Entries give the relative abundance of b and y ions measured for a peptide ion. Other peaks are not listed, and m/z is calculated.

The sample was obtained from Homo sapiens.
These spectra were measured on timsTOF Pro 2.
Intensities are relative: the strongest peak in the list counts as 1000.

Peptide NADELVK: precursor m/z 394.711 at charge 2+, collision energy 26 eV
{246.181, 393} (y(2)) / {301.114, 326} (b(3)) / {359.265, 515} (y(3)) / {430.157, 176} (b(4)) / {488.308, 481} (y(4)) / {543.241, 142} (b(5)) /
{603.335, 908} (y(5)) / {674.372, 1000} (y(6))

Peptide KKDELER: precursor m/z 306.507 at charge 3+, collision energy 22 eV
{257.197, 273} (b(2)) / {304.162, 1000} (y(2)) / {372.224, 258} (b(3)) / {395.209, 294} (y(6)^2) / {417.246, 448} (y(3)) / {501.267, 124} (b(4)) /
{546.288, 541} (y(4)) / {661.315, 351} (y(5)) / {789.410, 108} (y(6))

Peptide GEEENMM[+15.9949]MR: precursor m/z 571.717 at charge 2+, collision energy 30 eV
{306.159, 238} (y(2)) / {316.114, 667} (b(3)) / {445.157, 976} (b(4)) / {584.235, 1000} (y(4)) / {690.240, 571} (b(6)) / {698.278, 238} (y(5)) /
{827.321, 524} (y(6)) / {837.275, 595} (b(7)) / {956.363, 548} (y(7))

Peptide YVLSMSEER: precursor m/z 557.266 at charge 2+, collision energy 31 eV
{263.139, 239} (b(2)) / {304.162, 205} (y(2)) / {376.223, 235} (b(3)) / {433.204, 165} (y(3)) / {463.255, 34} (b(4)) / {520.236, 443} (y(4)) /
{651.277, 266} (y(5)) / {681.328, 147} (b(6)) / {738.309, 691} (y(6)) / {851.393, 1000} (y(7)) / {950.461, 165} (y(8))

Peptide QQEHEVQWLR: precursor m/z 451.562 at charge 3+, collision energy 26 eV
{288.203, 835} (y(2)) / {474.282, 712} (y(3)) / {484.259, 658} (y(7)^2) / {602.341, 1000} (y(4)) / {701.409, 521} (y(5)) / {751.337, 329} (b(6)) /
{830.452, 137} (y(6))

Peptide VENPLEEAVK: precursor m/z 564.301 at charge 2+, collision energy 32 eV
{229.118, 434} (b(2)) / {246.181, 271} (y(2)) / {317.218, 289} (y(3)) / {343.161, 258} (b(3)) / {446.261, 164} (y(4)) / {575.304, 138} (y(5)) /
{688.388, 566} (y(6)) / {785.440, 1000} (y(7)) / {811.383, 170} (b(7)) / {882.420, 277} (b(8)) / {899.483, 333} (y(8)) / {1028.526, 157} (y(9))

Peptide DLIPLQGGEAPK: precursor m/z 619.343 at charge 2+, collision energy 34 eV
{229.118, 1000} (b(2)) / {244.166, 767} (y(2)) / {439.255, 600} (b(4)) / {444.245, 850} (y(4)) / {552.339, 433} (b(5)) / {737.419, 683} (b(7)) /
{896.484, 667} (y(9)) / {994.520, 200} (b(10)) / {1009.568, 383} (y(10)) / {1091.573, 183} (b(11))

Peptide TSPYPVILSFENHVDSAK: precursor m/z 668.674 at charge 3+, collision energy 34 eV
{286.140, 316} (b(3)) / {305.182, 211} (y(3)) / {420.209, 342} (y(4)) / {449.203, 368} (b(4)) / {519.277, 921} (y(5)) / {567.265, 276} (y(10)^2) /
{623.807, 303} (y(11)^2) / {656.336, 513} (y(6)) / {680.349, 513} (y(12)^2) / {729.883, 684} (y(13)^2) / {770.379, 500} (y(7)) / {778.409, 1000} (y(14)^2) /
{859.941, 540} (y(15)^2) / {899.422, 145} (y(8)) / {908.467, 566} (y(16)^2) / {1046.490, 434} (y(9)) / {1133.522, 553} (y(10)) / {1246.606, 329} (y(11))

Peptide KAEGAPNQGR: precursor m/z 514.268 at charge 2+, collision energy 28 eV
{232.140, 272} (y(2)) / {329.182, 457} (b(3)) / {457.241, 522} (b(5)) / {474.242, 141} (y(4)) / {571.295, 1000} (y(5)) / {642.332, 457} (y(6)) /
{668.336, 533} (b(7)) / {699.353, 652} (y(7)) / {828.396, 891} (y(8)) / {899.433, 489} (y(9))

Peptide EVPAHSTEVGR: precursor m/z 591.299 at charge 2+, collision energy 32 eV
{326.171, 467} (b(3)) / {331.209, 190} (y(3)) / {460.251, 263} (y(4)) / {534.267, 161} (b(5)) / {561.299, 394} (y(5)) / {621.299, 511} (b(6)) /
{648.331, 1000} (y(6)) / {722.347, 95} (b(7)) / {785.390, 175} (y(7)) / {856.427, 80} (y(8)) / {953.480, 292} (y(9))

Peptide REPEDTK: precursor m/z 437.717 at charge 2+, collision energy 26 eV
{248.160, 871} (y(2)) / {286.151, 419} (b(2)) / {512.246, 903} (b(4)) / {589.283, 952} (y(5)) / {627.273, 1000} (b(5)) / {718.325, 371} (y(6)) /
{728.321, 645} (b(6))

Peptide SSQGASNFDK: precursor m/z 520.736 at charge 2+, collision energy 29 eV
{262.140, 56} (y(2)) / {303.130, 127} (b(3)) / {360.151, 147} (b(4)) / {409.208, 401} (y(3)) / {431.188, 234} (b(5)) / {523.251, 264} (y(4)) /
{610.283, 56} (y(5)) / {681.320, 56} (y(6)) / {738.342, 1000} (y(7)) / {866.400, 203} (y(8)) / {953.432, 147} (y(9))